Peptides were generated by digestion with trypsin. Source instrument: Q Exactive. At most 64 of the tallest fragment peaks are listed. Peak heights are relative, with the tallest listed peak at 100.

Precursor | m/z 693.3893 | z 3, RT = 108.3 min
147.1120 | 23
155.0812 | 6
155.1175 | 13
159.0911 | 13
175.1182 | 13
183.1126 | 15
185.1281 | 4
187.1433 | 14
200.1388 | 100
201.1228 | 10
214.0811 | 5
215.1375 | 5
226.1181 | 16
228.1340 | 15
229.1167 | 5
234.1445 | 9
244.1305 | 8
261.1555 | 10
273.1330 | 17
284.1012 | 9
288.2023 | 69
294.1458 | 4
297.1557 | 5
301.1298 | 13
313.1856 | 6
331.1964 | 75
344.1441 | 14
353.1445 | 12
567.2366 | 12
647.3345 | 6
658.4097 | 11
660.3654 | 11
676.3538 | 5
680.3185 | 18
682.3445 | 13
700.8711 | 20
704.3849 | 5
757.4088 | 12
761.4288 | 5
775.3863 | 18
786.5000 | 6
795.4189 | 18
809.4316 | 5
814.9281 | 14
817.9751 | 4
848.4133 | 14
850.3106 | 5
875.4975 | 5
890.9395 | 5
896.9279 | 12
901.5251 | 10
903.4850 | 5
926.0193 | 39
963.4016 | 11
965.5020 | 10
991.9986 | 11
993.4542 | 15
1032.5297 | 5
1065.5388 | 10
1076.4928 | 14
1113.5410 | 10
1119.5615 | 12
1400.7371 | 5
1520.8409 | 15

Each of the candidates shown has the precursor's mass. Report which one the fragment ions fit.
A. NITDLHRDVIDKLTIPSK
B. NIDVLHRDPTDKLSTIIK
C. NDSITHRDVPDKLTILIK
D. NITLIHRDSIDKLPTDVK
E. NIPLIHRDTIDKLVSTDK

A fits best.

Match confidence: confident
Explained peaks:
y1: 147.1120
y2: 234.1445
y3: 331.1964
y6: 658.4097
y7: 786.5000
y8: 901.5251
y13(2+): 761.4288
y14(2+): 817.9751
y15(2+): 875.4975
y16(2+): 926.0193
b2: 228.1340
y3-H2O: 313.1856
b6-H2O: 676.3538
b14-NH3(2+): 809.4316
a2: 200.1388